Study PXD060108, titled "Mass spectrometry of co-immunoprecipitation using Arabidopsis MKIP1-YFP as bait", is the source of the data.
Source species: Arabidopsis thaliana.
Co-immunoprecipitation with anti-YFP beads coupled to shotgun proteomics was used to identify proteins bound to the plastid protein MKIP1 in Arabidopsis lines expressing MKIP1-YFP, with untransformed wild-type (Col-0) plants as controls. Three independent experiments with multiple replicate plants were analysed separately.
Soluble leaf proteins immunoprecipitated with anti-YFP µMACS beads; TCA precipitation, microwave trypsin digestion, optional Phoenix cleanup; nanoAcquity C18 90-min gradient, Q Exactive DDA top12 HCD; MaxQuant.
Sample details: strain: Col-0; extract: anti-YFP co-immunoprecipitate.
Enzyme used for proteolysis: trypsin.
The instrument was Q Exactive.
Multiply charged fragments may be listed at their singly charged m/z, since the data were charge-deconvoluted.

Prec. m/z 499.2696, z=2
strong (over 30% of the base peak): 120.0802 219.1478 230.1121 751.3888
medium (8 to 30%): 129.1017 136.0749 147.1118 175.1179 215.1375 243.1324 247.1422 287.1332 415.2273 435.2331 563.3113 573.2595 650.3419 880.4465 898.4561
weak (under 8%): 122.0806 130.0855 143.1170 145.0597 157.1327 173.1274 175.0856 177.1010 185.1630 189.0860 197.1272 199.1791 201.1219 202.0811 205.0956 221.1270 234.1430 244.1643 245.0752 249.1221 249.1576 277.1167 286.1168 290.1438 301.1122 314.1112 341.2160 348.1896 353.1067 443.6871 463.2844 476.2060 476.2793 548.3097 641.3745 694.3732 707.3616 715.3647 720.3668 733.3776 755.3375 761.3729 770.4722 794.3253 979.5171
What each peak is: y1 +R = 175.1179 | y4 +TSL = 476.2793 | y5 +S = 563.3113 | y6 +S = 650.3419 | y7 +T = 751.3888 | y8 +F = 898.4561 | b2 +VF = 247.1422 | b3 +T = 348.1896 | y7-H2O = 733.3776 | y8-H2O = 880.4465 | a2 = 219.1478 | SL-CO internal = 173.1274 | TS internal = 189.0860 | SL internal = 201.1219 | FT-CO internal = 221.1270 | FT internal = 249.1221 | imm F = 120.0802
Proposed peptides:
#1 VFTSSTSLR (confidence 0.99)
Modifications: none
Elemental formula: C43H72N12O15
Monoisotopic mass: 996.5240 Da
Precursor mass error: +0.6 ppm
Explained intensity: 56%
Cleavages seen: 6 of 8
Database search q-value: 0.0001
Neutral mass: 996.525 Da